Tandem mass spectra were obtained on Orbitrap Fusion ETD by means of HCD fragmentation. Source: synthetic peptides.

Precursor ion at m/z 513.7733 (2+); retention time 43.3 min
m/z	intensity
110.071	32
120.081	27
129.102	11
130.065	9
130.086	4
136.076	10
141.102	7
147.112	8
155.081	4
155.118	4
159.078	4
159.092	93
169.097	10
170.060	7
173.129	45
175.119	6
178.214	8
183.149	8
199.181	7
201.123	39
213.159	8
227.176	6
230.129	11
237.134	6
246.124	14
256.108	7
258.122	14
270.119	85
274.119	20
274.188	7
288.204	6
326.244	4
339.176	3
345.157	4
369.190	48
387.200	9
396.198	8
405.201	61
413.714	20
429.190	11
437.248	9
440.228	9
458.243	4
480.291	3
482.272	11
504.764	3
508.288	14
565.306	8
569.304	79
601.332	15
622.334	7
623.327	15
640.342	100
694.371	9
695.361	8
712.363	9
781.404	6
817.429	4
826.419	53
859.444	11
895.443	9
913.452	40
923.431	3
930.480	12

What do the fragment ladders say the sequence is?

Precursor (2+) at m/z 513.7733: neutral mass 1025.532 Da.

The y series goes from the C-terminus, and its starting value is water plus a proton (19.018):
y? 270.119: +251.101 = a gap consistent with H + N
y? 369.190: +99.071 = V
y? 482.272: +113.082 = L/I
y? 569.304: +87.032 = S
y? 640.342: +71.038 = A
y? 826.419: +186.077 = W
y? 913.452: +87.033 = S
From the final y ion to the full peptide (MH+): 113.09 = L/I

The b ladder begins at 1.007 (a proton) and is read from the N-terminus:
b2 201.123: +200.116 = a gap consistent with L/I + S, or T + V
b3 387.200: +186.077 = W
b4 458.243: +71.043 = A

So far the sequence reads LSWASLV{251.101}, with masses in place of the unread parts. Read L as L or I.

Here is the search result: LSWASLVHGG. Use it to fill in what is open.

251.101 Da is HGG, whose residues add up to 251.102.
Total: 1025.529 Da calculated, 1025.532 Da from the precursor.

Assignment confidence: 99%
Peak identities:
  110.07 H immonium
  159.08 AS internal
  159.09 W immonium
  173.13 a2
  201.12 b2
  213.16 LV internal
  230.13 WA-CO internal
  237.13 VH internal
  246.12 SW-CO internal
  256.11 SW-H2O internal
  258.12 WA internal
  270.12 y3
  274.12 SW internal
  345.16 SWA internal
  369.19 y4
  387.20 b3
  413.71 y8++
  437.25 SLVH internal
  440.23 b4-H2O
  458.24 b4
  482.27 y5
  504.76 precursor-H2O++
  569.30 y6
  622.33 y7-H2O
  640.34 y7
  826.42 y8
  895.44 y9-H2O
  913.45 y9